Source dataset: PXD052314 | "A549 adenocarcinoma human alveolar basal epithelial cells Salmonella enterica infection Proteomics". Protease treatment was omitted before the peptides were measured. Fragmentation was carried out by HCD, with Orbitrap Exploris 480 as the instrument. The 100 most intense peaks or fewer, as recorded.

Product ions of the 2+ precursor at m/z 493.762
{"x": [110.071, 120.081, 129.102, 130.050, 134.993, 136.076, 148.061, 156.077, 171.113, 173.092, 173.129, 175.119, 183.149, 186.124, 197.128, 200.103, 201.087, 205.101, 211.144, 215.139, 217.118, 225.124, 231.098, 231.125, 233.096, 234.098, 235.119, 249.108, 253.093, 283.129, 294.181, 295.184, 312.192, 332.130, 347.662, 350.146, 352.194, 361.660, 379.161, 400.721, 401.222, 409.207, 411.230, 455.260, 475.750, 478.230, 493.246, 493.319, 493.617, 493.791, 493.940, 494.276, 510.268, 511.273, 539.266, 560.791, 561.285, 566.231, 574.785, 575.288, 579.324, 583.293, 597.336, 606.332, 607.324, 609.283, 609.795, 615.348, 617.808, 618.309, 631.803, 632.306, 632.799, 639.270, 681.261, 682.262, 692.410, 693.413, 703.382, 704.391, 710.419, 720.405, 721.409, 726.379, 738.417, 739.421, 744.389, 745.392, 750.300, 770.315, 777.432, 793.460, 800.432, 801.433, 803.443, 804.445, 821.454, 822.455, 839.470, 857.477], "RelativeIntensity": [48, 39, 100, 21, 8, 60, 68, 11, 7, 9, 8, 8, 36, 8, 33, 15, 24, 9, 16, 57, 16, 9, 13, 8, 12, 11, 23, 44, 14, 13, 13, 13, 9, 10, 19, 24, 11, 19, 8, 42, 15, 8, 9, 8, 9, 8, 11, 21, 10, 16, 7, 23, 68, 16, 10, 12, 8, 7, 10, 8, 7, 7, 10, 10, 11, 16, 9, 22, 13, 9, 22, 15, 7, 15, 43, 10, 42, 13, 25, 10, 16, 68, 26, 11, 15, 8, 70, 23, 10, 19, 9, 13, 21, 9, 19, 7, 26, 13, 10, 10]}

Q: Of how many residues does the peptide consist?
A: Residue count: 8.

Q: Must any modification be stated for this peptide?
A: The answer is no.

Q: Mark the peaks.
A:
148.061 → y1 +E
249.108 → y2 +T
615.348 → y5 +RPL
744.389 → y6 +E
857.477 → y7 +L
738.417 → b6
839.470 → b7 +T
130.050 → y1-H2O
231.098 → y2-H2O
597.336 → y5-H2O
726.379 → y6-H2O
225.124 → b2-H2O
510.268 → b4-H2O
607.324 → b5-H2O
720.405 → b6-H2O
821.454 → b7-H2O
411.230 → b7-H2O++
215.139 → a2
710.419 → a6
294.181 → int. PLT-H2O
312.192 → int. PLT
511.273 → b4-H2O 13C
721.409 → b6-H2O 13C
739.421 → b6 13C
745.392 → y6 13C
822.455 → b7-H2O 13C

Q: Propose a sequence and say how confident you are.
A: ELERPLTE [0.99]

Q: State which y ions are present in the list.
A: y1, y2, y5, y6 and y7.

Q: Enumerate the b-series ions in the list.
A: b6 and b7.

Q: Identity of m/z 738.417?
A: The identity of the m/z 738.417 peak is b6: the first 6 residues (ELERPL), charge 1+.

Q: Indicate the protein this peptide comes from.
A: STE20-like serine/threonine-protein kinase (SLK, Q9H2G2, Homo sapiens), residues 122 to 129.